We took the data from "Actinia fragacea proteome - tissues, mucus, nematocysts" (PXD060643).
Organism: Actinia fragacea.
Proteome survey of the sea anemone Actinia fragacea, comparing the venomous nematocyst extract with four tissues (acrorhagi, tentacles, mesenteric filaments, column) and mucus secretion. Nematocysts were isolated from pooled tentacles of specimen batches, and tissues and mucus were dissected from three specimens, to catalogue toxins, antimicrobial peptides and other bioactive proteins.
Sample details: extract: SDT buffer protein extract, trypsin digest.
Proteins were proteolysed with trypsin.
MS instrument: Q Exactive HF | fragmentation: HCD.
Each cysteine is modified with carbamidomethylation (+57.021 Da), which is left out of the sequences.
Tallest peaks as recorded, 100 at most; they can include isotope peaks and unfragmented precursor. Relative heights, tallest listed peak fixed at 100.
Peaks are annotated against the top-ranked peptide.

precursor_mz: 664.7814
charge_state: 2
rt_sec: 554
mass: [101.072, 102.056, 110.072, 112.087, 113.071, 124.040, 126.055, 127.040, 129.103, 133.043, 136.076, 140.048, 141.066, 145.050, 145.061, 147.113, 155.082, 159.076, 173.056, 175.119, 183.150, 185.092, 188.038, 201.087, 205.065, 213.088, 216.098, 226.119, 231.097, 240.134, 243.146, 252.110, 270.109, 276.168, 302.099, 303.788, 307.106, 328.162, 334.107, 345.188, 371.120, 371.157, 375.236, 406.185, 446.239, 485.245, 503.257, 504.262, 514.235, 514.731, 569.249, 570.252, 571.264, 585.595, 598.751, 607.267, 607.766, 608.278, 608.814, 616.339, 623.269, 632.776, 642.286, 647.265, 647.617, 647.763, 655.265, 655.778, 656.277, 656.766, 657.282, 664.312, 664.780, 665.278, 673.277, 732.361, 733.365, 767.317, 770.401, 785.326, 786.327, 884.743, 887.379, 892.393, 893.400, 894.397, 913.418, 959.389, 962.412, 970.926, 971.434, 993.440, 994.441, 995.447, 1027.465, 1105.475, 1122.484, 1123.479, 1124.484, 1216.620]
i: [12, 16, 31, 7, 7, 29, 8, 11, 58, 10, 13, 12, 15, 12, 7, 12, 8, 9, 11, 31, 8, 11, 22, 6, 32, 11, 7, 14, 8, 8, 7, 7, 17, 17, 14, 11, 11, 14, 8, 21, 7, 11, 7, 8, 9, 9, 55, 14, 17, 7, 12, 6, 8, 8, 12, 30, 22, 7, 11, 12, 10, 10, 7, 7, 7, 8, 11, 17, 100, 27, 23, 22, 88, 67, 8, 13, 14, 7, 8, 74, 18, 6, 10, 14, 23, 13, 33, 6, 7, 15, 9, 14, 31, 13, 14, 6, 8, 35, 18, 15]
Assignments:
- 175.119: y1 +R
- 406.185: y3 +CA
- 569.249: y4 +Y
- 656.277: y5 +S
- 785.326: y6 +E
- 913.418: y7 +K
- 1027.465: y8 +N
- 514.235: y8++
- 607.267: y10++ +GE
- 173.056: b2 +N(+0.98)G
- 302.099: b3 +E
- 673.277: b6 +NKE
- 767.317: y6-H2O
- 598.751: y10-NH3++
- 655.265: b6-H2O
- 145.061: a2
- 655.778: precursor-H2O++
- 664.780: precursor++
- 102.056: immonium E
- 112.087: immonium R-NH3
- 133.043: immonium C(cam)
- 136.076: immonium Y
- 570.252: y4 M+1
- 607.766: y10++ M+1
- 657.282: y5 M+1
- 665.278: precursor++ M+1
- 786.327: y6 M+1
Call: N(+0.98)GENKESYCAR [confident, 99%]
Modifications: deamidation on N1 | Chemical formula: C52H81N17O22S | Precursor error: +1.5 ppm | Intensity explained: 40% | Bond coverage: 9 of 10 | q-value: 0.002 | Observed mass: 1327.548 Da